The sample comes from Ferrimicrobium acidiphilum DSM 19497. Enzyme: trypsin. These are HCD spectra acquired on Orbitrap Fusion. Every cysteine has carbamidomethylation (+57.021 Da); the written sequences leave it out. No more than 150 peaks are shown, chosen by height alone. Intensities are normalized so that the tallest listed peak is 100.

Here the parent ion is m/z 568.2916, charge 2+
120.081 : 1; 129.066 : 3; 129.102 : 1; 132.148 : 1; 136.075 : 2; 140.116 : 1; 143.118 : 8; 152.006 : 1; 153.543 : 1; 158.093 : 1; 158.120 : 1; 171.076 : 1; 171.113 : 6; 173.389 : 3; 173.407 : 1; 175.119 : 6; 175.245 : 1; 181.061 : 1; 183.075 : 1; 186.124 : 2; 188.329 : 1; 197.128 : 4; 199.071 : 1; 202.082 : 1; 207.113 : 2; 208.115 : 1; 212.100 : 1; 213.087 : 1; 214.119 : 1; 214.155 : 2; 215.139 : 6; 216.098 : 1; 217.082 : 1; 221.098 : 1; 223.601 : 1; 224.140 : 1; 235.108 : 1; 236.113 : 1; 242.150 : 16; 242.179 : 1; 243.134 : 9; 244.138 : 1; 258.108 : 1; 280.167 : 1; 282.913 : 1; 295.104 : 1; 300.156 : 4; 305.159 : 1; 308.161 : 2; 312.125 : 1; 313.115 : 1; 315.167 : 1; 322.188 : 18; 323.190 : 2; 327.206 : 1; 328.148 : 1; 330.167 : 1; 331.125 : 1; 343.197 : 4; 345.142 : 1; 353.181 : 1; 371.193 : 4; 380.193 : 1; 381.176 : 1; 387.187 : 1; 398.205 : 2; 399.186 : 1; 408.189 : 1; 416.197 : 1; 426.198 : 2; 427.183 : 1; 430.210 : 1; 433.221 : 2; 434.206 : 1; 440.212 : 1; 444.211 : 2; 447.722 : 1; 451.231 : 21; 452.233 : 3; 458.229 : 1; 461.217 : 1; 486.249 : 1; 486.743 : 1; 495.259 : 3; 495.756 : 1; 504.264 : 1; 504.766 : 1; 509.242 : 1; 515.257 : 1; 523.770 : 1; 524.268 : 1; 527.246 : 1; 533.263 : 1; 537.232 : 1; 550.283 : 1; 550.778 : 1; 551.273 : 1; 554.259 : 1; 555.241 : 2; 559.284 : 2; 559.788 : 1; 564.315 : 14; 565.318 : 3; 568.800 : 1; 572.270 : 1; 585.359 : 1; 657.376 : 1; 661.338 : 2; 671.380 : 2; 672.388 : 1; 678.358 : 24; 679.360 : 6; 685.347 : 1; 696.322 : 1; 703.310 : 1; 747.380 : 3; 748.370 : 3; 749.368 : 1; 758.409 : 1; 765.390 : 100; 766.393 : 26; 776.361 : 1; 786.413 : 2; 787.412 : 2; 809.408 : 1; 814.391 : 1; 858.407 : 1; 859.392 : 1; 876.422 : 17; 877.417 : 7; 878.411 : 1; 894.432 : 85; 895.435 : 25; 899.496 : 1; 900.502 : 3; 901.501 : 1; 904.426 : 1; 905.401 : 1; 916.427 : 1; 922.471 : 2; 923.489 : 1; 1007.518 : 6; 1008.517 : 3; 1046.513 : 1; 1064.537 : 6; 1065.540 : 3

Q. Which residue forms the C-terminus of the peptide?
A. R, that is, arginine.

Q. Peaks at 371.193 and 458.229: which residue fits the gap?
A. Gap 87.036: serine (S), residue mass 87.032.

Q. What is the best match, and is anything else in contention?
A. AGLQ(deam)SNIQ(deam)FR (high, 99%)

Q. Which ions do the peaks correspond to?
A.
mz,ion
765.390,y6
894.432,y7
766.393,y6 isotope
895.435,y7 isotope
678.358,y5
451.231,y3
322.188,y2
876.422,y7-H2O
242.150,b3
564.315,y4
243.134,int LQ(deam)
143.118,int GL-CO
175.119,y1
1064.537,y9
1007.518,y8
171.113,int GL
215.139,int LQ(deam)-CO
679.360,y5 isotope
371.193,b4
343.197,a4
300.156,int GLQ(deam)
452.233,y3 isotope
1065.540,y9 isotope
748.370,y6-NH3
495.259,y8-H2O++
1008.517,y8 isotope
747.380,y6-H2O
565.318,y4 isotope
129.066,b2
433.221,y3-H2O
555.241,b6-NH3
661.338,y5-NH3
323.190,y2 isotope
559.284,p-H2O++
444.211,int LQ(deam)SN
214.155,a3
313.115,int Q(deam)SN-H2O
504.264,y8++
495.756,y8-H2O++ isotope
559.788,p-H2O++ isotope
458.229,b5
523.770,y9-H2O++
330.167,int LQ(deam)S
447.722,y7++
202.082,int SN
305.159,y2-NH3
572.270,b6
434.206,y3-NH3
554.259,b6-H2O
331.125,int Q(deam)SN
199.071,int Q(deam)S-H2O
685.347,b7
524.268,y9-H2O++ isotope
440.212,b5-H2O
749.368,y6-NH3 isotope
353.181,b4-H2O
315.167,int SNI
387.187,int GLQ(deam)S
504.766,y8++ isotope
224.140,b3-H2O
814.391,b8
158.093,y1-NH3
244.138,int LQ(deam) isotope
217.082,int Q(deam)S
120.081,immonium F

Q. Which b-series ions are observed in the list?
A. b2, b3, b4, b5, b6, b7 and b8.

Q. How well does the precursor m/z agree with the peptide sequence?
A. By calculation the m/z is 568.2907, which means an error of +1.5 ppm.

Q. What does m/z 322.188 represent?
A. The identity of the m/z 322.188 peak is y2: the last 2 residues (FR), charge 1+.